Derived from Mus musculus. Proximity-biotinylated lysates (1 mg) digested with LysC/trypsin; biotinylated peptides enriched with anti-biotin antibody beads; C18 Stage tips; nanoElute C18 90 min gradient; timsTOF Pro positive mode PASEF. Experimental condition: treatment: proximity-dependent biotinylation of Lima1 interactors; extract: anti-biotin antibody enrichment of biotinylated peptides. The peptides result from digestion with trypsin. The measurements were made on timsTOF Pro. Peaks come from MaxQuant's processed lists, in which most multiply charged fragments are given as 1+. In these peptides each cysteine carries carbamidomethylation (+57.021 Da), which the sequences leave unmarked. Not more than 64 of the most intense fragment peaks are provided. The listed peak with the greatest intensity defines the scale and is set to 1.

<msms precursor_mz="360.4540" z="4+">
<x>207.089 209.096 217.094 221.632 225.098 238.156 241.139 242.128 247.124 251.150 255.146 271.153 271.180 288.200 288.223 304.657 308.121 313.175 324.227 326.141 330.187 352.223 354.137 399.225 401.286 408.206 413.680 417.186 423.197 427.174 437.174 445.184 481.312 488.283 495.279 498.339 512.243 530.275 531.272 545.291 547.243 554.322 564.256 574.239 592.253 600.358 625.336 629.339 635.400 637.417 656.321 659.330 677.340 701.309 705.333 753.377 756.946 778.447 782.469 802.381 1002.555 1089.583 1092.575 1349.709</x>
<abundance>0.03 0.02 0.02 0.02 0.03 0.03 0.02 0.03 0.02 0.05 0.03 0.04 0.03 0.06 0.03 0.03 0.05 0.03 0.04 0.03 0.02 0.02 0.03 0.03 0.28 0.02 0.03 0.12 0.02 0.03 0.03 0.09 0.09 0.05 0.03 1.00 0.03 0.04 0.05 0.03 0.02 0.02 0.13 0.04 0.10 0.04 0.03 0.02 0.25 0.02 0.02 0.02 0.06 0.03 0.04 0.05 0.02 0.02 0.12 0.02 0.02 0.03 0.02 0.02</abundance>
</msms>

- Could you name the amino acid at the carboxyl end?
  Arginine, i.e. R.

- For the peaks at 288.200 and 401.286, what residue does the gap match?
  Subtraction gives 113.086, which matches the residue mass of leucine or isoleucine (L/I) (113.084).

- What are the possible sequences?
  1. VLHSGYFHPLLR [99%]

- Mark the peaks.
  207.089 [internal HS-H2O], 225.098 [internal HS], 251.150 [internal LH], 271.180 [y2-NH3], 288.200 [y2], 324.227 [internal PLL], 401.286 [y3], 445.184 [internal HSGY], 481.312 [y4-NH3], 498.339 [y4], 545.291 [y9++], 635.400 [y5], 782.469 [y6], 1002.555 [y8], 1089.583 [y9]

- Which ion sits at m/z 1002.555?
  At m/z 1002.555 the ion is y8, which denotes the last 8 residues (GYFHPLLR), charge 1+.

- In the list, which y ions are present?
  y2, y3, y4, y5, y6, y8 and y9.

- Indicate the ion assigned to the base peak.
  It is y4 at m/z 498.339: the last 4 residues (PLLR), charge 1+.